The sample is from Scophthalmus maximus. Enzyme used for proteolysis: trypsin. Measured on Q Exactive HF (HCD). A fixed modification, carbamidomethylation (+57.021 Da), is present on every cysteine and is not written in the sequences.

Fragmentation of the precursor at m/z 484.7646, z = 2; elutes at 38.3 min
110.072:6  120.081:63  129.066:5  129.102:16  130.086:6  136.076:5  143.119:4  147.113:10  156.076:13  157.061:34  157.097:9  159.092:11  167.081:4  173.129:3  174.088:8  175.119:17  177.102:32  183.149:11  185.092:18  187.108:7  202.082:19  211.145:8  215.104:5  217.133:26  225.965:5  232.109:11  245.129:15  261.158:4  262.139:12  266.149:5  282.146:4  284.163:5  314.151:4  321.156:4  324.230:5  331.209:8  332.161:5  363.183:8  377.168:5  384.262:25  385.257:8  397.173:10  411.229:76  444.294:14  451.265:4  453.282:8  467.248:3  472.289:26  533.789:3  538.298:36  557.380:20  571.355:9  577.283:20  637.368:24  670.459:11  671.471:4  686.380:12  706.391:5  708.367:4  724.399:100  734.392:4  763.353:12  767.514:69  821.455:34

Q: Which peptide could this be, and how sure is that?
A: FPSVSLYR - 0.99

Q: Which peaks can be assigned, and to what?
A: 724.40 y6, 411.23 y7(2+), 120.08 imm. F, 538.30 y4, 821.46 y7, 217.13 a2, 637.37 y5, 185.09 PS internal, 175.12 y1, 245.13 b2, 157.10 PS-CO internal, 187.11 SV internal, 136.08 imm. Y, 266.15 PSV-H2O internal, 706.39 y6-H2O, 284.16 PSV internal, 332.16 b3, 321.16 y2-NH3, 451.27 y3, 167.08 PS-H2O internal, 314.15 b3-H2O

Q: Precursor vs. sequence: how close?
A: The computed m/z is 484.7636; the error is therefore +2.0 ppm.

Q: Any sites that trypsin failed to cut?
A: No missed sites.

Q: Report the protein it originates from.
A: C1q domain-containing protein (F2P81_015971, A0A6A4S875), residues 533 to 540 (not unique: other genes encoding it, 2).

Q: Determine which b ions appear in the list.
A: b2 and b3.